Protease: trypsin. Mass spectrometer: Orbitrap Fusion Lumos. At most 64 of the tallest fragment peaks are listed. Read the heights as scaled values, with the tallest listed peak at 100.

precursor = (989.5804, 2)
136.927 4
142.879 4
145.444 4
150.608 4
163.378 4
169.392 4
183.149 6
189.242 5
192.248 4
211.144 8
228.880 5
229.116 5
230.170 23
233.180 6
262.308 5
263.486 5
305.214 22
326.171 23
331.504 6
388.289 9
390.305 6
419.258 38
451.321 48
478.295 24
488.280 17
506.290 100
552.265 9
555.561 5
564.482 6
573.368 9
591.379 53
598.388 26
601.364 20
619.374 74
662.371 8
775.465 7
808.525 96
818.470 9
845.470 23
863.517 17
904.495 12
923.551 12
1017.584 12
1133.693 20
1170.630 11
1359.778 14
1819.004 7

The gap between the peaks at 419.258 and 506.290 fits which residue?
A gap of 87.032 fits serine (S), residue mass 87.032.

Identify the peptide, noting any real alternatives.
[TMTpro]-NSIPEPIDPLFK[TMTpro] - 99%

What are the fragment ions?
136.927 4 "none"
142.879 4 "none"
145.444 4 "none"
150.608 4 "none"
163.378 4 "none"
169.392 4 "none"
183.149 6 "IP-CO internal"
189.242 5 "none"
192.248 4 "none"
211.144 8 "IP internal"
228.880 5 "none"
229.116 5 "ID internal"
230.170 23 "none"
233.180 6 "none"
262.308 5 "none"
263.486 5 "none"
305.214 22 "cleaved tag"
326.171 23 "PID internal"
331.504 6 "none"
388.289 9 "none"
390.305 6 "none"
419.258 38 "b1"
451.321 48 "y1"
478.295 24 "a2"
488.280 17 "b2-H2O"
506.290 100 "b2"
552.265 9 "PEPID internal"
555.561 5 "none"
564.482 6 "none"
573.368 9 "none"
591.379 53 "a3"
598.388 26 "y2"
601.364 20 "b3-H2O"
619.374 74 "b3"
662.371 8 "none"
775.465 7 "none"
808.525 96 "y4"
818.470 9 "none"
845.470 23 "b5"
863.517 17 "none"
904.495 12 "none"
923.551 12 "y5"
1017.584 12 "none"
1133.693 20 "y7"
1170.630 11 "b8"
1359.778 14 "y9"
1819.004 7 "none"